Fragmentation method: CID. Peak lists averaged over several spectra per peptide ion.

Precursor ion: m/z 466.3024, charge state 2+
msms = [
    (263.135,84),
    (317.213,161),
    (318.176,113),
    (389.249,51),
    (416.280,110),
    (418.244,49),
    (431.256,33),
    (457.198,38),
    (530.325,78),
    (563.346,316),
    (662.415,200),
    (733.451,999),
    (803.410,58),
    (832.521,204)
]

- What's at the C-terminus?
  K = lysine.

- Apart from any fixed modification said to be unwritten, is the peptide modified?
  Negative.

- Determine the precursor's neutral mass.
  The expression (m/z − 1.00728) × 2 evaluates to 930.590 Da.

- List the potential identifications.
  VVAVFVLGK
Confidence: high

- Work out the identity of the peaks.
  733.451: y7
563.346: y5
832.521: y8
662.415: y6
317.213: y3
318.176: internal-AVF
416.280: y4